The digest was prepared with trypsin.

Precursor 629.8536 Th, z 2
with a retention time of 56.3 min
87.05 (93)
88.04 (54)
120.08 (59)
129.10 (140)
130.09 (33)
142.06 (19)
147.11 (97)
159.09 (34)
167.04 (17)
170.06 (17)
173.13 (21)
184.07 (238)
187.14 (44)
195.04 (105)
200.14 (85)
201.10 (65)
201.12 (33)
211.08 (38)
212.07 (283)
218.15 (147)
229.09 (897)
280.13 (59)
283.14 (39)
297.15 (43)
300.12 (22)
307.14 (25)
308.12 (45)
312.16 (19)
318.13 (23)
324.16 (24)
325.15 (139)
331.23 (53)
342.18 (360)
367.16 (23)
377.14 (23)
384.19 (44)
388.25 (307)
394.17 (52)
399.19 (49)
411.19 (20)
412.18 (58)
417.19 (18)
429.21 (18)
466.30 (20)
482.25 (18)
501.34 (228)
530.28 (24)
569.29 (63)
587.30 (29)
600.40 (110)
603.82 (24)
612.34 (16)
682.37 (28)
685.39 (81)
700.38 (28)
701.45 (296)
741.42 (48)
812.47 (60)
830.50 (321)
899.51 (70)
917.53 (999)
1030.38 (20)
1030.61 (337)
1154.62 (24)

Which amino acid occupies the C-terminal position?
It is lysine (K).

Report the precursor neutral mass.
Mass (neutral) 1257.693 Da, computed as (m/z − 1.00728) × 2.

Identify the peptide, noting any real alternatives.
1. NNLSETVLGLAK - 99%

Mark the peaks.
129.10: y(1)-H2O, 130.09: y(1)-NH3, 147.11: y(1), 200.14: y(2)-H2O, 201.10: a(2), 201.12: y(2)-NH3, 211.08: b(2)-H2O, 212.07: b(2)-NH3, 218.15: y(2), 229.09: b(2), 300.12: internal SET-H2O, 318.13: internal SET, 324.16: b(3)-H2O, 325.15: b(3)-NH3, 331.23: y(3), 342.18: b(3), 388.25: y(4), 411.19: b(4)-H2O, 412.18: b(4)-NH3, 429.21: b(4), 501.34: y(5), 600.40: y(6), 701.45: y(7), 830.50: y(8), 899.51: y(9)-H2O, 917.53: y(9), 1030.61: y(10)